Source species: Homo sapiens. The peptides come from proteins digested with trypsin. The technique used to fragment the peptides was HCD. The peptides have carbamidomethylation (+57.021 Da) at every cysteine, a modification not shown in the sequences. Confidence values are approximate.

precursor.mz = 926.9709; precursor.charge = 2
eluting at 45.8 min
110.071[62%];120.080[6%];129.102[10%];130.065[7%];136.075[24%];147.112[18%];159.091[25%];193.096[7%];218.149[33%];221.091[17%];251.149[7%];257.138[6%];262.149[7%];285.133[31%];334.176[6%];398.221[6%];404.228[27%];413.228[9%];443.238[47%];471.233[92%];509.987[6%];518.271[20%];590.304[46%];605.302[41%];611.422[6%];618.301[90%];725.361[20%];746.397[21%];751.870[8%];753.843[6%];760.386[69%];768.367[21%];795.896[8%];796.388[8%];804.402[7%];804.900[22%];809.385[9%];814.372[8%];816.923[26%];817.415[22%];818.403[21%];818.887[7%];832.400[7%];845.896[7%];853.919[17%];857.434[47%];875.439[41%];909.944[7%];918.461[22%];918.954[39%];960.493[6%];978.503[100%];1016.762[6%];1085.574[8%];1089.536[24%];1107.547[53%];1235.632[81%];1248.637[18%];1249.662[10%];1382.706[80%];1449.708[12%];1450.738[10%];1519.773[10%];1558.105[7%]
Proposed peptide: GYLHFKEPLYSNWAK, secure
Chemical formula: C90H125N21O22; Explained intensity: 86%; Species: Homo sapiens; Precursor neutral mass: 1851.927 Da
Peak identities: 978.50 y8, 471.23 b4, 618.30 b5, 1235.63 y10, 1382.71 y11, 760.39 y12^2+, 110.07 immonium H, 1107.55 y9, 857.43 b7-H2O, 443.24 a4, 590.30 a5, 605.30 y5, 875.44 b7, 218.15 y2, 285.13 internal-HF, 404.23 y3, 816.92 y13^2+, 159.09 immonium W, 136.08 immonium Y, 1089.54 y9-H2O, 918.46 p-NH3^2+, 818.40 b13^2+, 746.40 b6, 768.37 y6, 518.27 y4, 725.36 b12^2+, 1248.64 b10, 147.11 y1, 853.92 b14^2+, 221.09 b2, 1449.71 b12, 129.10 y1-H2O, 1519.77 y12, 809.39 b13-H2O^2+, 413.23 internal-HFK, 751.87 y12-NH3^2+, 1085.57 b9, 251.15 internal-LH, 193.10 a2, 257.14 internal-HF-CO, 960.49 y8-H2O, 334.18 b3, 120.08 immonium F